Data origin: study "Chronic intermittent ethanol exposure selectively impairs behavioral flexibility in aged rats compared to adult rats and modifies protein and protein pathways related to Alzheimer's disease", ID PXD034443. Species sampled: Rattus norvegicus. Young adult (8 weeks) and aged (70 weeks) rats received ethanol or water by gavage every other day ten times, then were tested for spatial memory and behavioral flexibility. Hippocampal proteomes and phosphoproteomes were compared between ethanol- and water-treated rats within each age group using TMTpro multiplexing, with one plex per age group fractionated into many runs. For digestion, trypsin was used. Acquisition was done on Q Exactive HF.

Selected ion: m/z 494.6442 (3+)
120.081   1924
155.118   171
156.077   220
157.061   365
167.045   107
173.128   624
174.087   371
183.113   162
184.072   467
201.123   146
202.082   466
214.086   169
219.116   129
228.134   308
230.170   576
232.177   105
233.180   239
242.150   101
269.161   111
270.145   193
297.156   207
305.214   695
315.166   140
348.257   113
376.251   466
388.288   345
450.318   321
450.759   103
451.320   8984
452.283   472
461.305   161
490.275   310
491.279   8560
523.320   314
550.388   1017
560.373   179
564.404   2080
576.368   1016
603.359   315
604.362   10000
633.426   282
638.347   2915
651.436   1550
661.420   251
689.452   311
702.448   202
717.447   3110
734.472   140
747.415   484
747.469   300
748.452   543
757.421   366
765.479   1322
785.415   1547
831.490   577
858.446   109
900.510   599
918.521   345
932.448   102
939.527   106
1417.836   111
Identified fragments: y1 +K[TMTpro] (451.32), y2 +L (564.40), y3 +S (651.44), y4 +N (765.48), b1 +[TMTpro]-A (376.25), b2 +D (491.28), b3 +I (604.36), b4 +I (717.45), b5 +N (831.49), b6 +S (918.52), y3-H2O (633.43), y4-H2O (747.47), y4-NH3 (748.45), b6-H2O (900.51), a1 (348.26), a3 (576.37), a4 (689.45), internal-SL-CO (173.13), internal-NS-CO (174.09), internal-SL-H2O (183.11), internal-NS-H2O (184.07), internal-SL (201.12), internal-NS (202.08), internal-IN (228.13), internal-INS-H2O (297.16), internal-INS (315.17), cleaved tag (305.21)
Interpretation: [TMTpro]-ADIINSLK[TMTpro]
Probability: 0.99
Elemental formula: C54[13C]14H118N12[15N]4O19
Theoretical neutral mass: 1480.9110 Da
Mass error: -0.2 ppm
Matched intensity: 75%
Bond coverage: 7 of 7
Source protein: Damage-control phosphatase ARMT1 (Armt1, Q6AYT5)
Taxon: Rattus norvegicus
Observed mass: 1480.911 Da
Residues whose order the peaks leave open: none